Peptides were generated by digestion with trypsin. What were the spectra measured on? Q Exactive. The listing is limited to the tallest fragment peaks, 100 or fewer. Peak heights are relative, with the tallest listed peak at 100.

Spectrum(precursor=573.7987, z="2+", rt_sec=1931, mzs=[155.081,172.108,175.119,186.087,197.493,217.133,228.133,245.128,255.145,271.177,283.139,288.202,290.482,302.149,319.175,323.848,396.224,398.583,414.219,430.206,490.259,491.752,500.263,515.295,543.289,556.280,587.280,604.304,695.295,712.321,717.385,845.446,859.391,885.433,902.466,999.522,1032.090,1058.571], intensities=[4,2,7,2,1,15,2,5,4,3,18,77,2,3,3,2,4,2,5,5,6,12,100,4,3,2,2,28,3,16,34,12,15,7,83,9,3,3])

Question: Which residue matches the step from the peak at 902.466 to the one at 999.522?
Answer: The residue matching the gap of 97.056 is proline (P), residue mass 97.053.

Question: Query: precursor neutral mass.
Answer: A neutral mass of 1145.583 Da follows from (m/z − 1.00728) × 2.

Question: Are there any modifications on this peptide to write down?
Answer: No modifications to list.

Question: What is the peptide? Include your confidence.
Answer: FPGQLNSDLR, very high

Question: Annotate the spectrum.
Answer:
  155.081 int. PG
  175.119 y1
  186.087 int. GQ
  217.133 a2
  228.133 int. LN
  245.128 b2
  271.177 y2-NH3
  283.139 int. PGQ
  288.202 y2
  302.149 b3
  396.224 int. PGQL
  414.219 y7-H2O 2+
  430.206 b4
  490.259 y4
  491.752 y9-NH3 2+
  500.263 y9 2+
  515.295 a5
  543.289 b5
  587.280 y5-NH3
  604.304 y5
  717.385 y6
  845.446 y7
  859.391 b8
  885.433 y8-NH3
  902.466 y8
  999.522 y9